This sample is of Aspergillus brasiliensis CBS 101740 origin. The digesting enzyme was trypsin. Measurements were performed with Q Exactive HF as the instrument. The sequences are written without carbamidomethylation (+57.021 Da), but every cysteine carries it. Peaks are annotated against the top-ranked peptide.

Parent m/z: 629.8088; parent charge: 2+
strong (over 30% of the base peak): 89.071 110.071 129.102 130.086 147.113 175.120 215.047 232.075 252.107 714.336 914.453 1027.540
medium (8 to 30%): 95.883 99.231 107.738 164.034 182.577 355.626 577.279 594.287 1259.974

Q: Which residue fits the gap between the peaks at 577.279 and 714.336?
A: The spacing comes out at 137.057. That corresponds to histidine (H), residue mass 137.059.

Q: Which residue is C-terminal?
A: K, that is, lysine.

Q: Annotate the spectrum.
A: 110.071 [immonium H], 129.102 [y1-H2O], 130.086 [y1-NH3], 147.113 [y1], 232.075 [b2], 577.279 [y5], 594.287 [y10++], 714.336 [y6], 914.453 [y8], 1027.540 [y9]

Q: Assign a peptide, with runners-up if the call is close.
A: ACLSLHDESVK
Match probability: 99%
Competing matches: none close